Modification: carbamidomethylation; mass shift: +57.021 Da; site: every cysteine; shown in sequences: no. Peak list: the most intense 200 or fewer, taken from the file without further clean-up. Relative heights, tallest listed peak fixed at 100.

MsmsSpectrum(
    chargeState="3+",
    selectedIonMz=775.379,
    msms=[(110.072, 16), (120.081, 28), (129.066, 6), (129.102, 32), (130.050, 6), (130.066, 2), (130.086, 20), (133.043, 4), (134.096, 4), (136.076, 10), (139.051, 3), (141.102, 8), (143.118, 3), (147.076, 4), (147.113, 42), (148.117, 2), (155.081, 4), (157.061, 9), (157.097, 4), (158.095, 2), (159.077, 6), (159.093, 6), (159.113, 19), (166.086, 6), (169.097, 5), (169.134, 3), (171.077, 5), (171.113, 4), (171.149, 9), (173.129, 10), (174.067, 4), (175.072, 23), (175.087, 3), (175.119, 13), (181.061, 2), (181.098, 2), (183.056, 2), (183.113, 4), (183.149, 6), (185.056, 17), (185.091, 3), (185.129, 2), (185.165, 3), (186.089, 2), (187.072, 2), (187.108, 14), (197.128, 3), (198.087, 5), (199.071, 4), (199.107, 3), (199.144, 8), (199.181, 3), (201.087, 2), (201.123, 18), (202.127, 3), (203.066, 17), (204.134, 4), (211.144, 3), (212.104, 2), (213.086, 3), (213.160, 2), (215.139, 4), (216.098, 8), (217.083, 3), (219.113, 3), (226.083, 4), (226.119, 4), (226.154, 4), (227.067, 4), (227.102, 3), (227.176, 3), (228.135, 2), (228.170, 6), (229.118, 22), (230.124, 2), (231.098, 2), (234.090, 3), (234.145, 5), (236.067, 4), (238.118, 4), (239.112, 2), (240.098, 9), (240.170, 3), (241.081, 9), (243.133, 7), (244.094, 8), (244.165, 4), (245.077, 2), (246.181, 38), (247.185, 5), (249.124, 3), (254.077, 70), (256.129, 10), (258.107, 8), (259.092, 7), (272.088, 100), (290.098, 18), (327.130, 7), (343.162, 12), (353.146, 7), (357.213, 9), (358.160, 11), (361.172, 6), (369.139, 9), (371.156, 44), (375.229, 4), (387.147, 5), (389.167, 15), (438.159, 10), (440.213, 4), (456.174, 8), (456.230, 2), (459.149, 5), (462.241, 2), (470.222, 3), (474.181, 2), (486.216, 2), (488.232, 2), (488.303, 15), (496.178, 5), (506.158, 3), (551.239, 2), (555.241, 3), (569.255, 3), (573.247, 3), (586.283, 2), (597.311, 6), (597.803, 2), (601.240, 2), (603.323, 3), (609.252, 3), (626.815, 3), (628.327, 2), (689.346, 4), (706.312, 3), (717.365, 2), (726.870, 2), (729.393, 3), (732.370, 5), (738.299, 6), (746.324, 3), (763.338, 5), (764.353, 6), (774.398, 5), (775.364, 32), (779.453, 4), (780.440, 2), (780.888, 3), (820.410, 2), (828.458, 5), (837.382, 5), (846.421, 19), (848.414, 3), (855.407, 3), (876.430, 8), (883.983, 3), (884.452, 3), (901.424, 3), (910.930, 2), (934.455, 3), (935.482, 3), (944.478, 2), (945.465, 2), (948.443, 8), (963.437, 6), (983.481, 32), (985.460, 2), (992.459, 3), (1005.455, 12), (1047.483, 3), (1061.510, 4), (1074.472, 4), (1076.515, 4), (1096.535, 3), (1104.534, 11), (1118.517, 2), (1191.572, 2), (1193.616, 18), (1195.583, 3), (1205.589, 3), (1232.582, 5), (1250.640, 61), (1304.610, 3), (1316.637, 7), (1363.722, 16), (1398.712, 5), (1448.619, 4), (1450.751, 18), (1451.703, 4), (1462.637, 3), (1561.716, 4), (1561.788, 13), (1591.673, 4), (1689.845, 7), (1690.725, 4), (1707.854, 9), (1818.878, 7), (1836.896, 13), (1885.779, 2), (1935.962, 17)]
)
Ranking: {"DSSVVEEQSLGPIHNEDLEVK": "99%"}
Mods: none
Chemical formula: C98H158N26O39
Theoretical neutral mass: 2323.1179 Da
Matched intensity: 59%
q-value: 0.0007
Precursor neutral mass: 2323.115 Da
Residues whose order the peaks leave open: D1-S2, P12-I13, E16-D17, L18-E19
Annotated peaks: 110.072 imm H, 129.102 y1-18, 130.086 y1-17, 143.118 internal LG-28, 147.113 y1, 148.117 y1 isotope, 155.081 internal GP, 159.113 internal SV-28, 169.097 internal SV-18, 171.113 internal LG, 171.149 internal VV-28, 173.129 internal SL-28, 175.072 a2, 183.113 internal SL-18, 183.149 internal PI-28, 185.056 b2-18, 187.108 internal SV, 198.087 internal QS-18, 199.144 internal VV, 201.123 internal SL, 202.127 internal SL isotope, 203.066 b2, 211.144 internal PI, 215.139 internal LE-28, 216.098 internal QS, 217.083 internal ED-28, 226.083 internal NE-18, 227.067 internal ED-18, 228.170 y2-18, 229.118 internal VE, 230.124 internal VE isotope, 231.098 internal EE-28, 240.098 internal EQ-18, 241.081 internal EE-18, 243.133 internal LE, 244.094 internal NE, 245.077 internal ED, 246.181 y2, 247.185 y2 isotope, 258.107 internal EQ, 259.092 internal EE, 272.088 b3-18, 290.098 b3, 357.213 y3-18, 358.160 internal VEE, 361.172 a4, 371.156 b4-18, 389.167 b4, 470.222 b5-18, 474.181 internal EEQS, 486.216 internal VEEQ, 488.232 b5, 488.303 y4, 496.178 internal HNED, 597.311 y10^2, 706.312 internal PIHNED, 717.365 y13-17^2, 732.370 y6, 746.324 b7, 846.421 y7, 983.481 y8, 1096.535 y20-17^2, 1193.616 y10, 1250.640 y11, 1363.722 y12, 1450.751 y13, 1561.788 y14-17, 1689.845 y15-18, 1707.854 y15, 1818.878 y16-18, 1836.896 y16, 1935.962 y17

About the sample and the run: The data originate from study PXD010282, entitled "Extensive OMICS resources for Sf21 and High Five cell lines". Species listed for the study: Spodoptera frugiperda and Trichoplusia ni. The sample: strain: Sf21; material: cells; extract: tryptic peptides, high pH reversed-phase prefractionated; method: MaxQuant Andromeda peak list, HCD FTMS. Peptides were produced with trypsin as the protease. Fragment peaks have been charge-reduced to 1+ wherever their charge could be determined.